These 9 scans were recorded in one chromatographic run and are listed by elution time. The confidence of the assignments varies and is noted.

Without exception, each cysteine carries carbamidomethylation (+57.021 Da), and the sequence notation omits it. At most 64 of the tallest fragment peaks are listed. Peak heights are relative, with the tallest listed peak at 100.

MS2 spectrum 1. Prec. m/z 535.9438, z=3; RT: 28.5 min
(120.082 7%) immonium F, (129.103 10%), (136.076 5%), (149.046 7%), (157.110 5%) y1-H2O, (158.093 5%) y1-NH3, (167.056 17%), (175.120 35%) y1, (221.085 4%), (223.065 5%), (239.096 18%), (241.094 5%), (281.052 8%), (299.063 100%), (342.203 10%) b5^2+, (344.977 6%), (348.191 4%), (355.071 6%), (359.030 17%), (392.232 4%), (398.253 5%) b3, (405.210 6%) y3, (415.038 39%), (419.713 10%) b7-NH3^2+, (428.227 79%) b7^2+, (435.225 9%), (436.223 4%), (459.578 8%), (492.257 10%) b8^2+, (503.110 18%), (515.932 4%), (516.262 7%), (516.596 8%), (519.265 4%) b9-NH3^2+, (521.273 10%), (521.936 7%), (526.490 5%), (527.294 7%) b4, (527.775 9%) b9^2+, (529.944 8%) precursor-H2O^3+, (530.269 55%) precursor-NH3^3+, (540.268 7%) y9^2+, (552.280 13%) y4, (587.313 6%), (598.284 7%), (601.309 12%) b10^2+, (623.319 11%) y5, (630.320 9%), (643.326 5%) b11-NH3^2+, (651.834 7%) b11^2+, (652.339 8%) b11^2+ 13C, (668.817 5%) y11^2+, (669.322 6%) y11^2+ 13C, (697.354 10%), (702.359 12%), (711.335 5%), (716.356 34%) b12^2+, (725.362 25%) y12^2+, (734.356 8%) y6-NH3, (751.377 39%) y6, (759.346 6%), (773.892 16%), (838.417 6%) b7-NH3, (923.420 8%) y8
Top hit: RIQERGDQAFTER
Chance of being right: 99%

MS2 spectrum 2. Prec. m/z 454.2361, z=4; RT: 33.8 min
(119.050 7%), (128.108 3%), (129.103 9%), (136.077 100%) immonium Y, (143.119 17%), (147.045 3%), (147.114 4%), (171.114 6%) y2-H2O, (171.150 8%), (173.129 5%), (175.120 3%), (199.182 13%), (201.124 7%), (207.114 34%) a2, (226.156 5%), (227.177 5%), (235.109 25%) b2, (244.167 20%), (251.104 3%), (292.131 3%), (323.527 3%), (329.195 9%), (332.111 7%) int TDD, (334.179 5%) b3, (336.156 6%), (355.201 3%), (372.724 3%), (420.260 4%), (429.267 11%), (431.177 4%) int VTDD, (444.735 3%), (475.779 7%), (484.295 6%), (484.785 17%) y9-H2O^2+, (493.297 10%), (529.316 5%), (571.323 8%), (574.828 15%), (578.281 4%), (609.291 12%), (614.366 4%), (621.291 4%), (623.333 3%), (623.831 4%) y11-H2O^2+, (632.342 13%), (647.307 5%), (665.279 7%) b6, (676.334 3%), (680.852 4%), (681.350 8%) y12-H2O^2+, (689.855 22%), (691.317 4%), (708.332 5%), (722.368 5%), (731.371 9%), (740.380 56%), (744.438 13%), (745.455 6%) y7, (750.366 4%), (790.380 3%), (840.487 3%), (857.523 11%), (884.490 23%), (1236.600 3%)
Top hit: YAVTDDYQLSKQ(deam)VLGL
Chance of being right: 70%
Other contenders: YAVTDDYQ(deam)LSKQVLGL (15%); another sequence or form (15%)
Positional isomers that this scan does not fully resolve.

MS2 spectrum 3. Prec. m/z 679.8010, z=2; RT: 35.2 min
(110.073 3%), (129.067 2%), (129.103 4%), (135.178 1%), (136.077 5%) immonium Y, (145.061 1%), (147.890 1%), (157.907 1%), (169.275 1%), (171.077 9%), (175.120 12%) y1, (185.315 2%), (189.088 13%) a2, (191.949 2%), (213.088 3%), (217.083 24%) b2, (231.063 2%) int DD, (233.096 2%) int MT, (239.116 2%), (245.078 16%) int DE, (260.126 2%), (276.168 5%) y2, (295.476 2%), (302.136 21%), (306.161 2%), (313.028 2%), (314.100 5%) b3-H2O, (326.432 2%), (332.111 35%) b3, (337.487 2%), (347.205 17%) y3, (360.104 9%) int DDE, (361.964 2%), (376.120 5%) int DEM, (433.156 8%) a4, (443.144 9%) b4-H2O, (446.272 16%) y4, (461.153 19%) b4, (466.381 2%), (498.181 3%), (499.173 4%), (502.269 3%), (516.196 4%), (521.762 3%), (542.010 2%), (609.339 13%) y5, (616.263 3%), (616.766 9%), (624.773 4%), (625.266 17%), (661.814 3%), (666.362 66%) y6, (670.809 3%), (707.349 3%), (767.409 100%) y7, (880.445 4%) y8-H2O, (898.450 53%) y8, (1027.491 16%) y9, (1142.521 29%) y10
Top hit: TDDEMTGYVATR
Chance of being right: 99%

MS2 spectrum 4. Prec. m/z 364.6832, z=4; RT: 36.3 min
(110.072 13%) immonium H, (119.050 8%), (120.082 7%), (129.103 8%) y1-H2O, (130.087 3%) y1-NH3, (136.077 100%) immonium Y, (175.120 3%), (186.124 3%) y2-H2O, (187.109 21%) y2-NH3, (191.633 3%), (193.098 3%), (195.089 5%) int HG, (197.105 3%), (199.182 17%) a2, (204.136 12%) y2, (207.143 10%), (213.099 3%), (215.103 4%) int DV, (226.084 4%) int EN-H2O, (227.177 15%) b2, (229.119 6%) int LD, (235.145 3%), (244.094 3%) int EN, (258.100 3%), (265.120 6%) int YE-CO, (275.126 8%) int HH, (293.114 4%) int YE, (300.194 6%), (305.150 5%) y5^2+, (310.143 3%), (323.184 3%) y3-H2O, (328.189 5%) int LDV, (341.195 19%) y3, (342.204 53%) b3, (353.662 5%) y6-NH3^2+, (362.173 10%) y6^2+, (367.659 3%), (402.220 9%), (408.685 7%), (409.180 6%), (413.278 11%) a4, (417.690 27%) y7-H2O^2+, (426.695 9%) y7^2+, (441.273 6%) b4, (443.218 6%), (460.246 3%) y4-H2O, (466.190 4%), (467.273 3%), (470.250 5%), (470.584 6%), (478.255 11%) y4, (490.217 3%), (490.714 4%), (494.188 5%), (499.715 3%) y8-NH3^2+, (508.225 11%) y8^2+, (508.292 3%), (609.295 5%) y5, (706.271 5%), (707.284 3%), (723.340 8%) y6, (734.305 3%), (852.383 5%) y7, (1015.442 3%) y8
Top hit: ILDVYENMHHGK
Chance of being right: 99%

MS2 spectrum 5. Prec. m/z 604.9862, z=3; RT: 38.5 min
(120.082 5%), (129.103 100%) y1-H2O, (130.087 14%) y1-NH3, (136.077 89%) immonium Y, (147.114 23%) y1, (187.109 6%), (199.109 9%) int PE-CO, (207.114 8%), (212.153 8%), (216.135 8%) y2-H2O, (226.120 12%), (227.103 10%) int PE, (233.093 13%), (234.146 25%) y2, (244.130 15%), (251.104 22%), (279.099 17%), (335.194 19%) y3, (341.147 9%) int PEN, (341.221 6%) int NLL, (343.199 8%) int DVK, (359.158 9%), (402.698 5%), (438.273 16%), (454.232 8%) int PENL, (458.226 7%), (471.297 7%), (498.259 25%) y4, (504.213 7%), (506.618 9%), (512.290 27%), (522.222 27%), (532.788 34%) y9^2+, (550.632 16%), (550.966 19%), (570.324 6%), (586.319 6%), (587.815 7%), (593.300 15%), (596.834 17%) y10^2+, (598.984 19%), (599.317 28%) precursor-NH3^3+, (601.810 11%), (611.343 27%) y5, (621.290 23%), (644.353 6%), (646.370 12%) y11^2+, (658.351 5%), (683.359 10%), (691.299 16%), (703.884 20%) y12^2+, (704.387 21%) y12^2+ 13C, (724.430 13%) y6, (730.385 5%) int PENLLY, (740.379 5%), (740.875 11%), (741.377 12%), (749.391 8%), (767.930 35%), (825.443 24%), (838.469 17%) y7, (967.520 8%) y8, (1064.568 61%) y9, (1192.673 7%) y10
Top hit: (ac)-AHRDVKPENLLYTSK
Chance of being right: 90%

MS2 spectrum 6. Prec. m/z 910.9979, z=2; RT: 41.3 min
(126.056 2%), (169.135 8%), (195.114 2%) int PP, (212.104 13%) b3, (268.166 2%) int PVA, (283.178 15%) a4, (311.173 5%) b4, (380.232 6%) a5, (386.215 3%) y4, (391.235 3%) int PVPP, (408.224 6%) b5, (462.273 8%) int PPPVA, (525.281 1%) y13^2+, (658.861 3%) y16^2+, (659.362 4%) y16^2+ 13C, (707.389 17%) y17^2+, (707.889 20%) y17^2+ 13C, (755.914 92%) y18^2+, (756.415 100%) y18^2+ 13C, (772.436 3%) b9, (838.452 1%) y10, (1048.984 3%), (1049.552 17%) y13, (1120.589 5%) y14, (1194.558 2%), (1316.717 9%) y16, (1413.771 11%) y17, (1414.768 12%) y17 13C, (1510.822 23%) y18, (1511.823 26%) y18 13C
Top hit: GGPVPPPVAPGGPGLGGAPGGR
Chance of being right: 90%

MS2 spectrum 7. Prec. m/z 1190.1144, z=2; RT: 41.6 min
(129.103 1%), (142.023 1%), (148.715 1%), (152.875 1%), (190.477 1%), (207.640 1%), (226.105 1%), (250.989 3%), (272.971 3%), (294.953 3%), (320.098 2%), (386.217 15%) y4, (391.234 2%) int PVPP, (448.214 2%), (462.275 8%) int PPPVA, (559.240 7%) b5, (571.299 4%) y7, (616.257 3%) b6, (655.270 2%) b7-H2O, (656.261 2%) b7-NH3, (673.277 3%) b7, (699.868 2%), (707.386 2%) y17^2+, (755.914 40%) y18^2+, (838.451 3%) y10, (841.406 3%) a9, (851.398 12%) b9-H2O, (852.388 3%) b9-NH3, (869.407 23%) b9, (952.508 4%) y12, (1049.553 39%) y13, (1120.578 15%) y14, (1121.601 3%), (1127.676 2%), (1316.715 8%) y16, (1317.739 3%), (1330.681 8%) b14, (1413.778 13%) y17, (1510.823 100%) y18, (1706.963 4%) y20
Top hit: TAEEQGGPVPPPVAPGGPGLGGAPGGR
Chance of being right: 90%

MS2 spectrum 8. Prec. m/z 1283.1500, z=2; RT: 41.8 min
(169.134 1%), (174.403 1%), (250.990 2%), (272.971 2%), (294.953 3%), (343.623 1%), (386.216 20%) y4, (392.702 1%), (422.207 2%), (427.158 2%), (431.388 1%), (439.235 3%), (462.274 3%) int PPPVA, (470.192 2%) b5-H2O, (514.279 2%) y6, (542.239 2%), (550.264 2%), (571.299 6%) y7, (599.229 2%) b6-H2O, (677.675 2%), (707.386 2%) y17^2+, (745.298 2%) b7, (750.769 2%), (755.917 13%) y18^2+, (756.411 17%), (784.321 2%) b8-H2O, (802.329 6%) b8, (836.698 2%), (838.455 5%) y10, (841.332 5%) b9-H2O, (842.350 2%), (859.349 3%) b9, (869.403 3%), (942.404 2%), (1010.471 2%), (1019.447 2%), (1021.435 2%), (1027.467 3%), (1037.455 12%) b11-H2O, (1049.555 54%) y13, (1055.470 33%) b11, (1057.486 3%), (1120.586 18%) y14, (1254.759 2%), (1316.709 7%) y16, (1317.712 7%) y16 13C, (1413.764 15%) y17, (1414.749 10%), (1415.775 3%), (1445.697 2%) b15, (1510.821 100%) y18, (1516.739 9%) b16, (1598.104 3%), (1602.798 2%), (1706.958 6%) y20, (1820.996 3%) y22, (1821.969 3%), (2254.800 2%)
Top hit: GETAEEQGGPVPPPVAPGGPGLGGAPGGR
Chance of being right: 90%

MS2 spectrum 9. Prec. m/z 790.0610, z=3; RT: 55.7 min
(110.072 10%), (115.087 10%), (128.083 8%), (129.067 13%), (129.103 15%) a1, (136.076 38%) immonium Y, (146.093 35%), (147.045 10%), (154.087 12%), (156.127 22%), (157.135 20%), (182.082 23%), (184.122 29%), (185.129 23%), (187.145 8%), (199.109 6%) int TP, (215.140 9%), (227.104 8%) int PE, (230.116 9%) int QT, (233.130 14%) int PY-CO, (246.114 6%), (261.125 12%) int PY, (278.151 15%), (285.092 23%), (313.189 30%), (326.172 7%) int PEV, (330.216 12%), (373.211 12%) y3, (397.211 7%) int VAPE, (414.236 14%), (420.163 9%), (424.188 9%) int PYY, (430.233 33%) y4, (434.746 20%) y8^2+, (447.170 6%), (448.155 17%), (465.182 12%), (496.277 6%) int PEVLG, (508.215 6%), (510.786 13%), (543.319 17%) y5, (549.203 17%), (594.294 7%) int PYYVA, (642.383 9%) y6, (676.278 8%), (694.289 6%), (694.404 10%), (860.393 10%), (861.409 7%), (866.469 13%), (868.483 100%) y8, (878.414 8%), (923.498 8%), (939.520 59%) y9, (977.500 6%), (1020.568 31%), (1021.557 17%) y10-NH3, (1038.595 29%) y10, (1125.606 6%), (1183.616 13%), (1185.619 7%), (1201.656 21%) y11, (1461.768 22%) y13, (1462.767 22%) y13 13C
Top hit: (carb)-LQTPCYTPYYVAPEVLGPEK
Chance of being right: 90%

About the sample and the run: The analysed material came from Homo sapiens. Peptides were fragmented with HCD.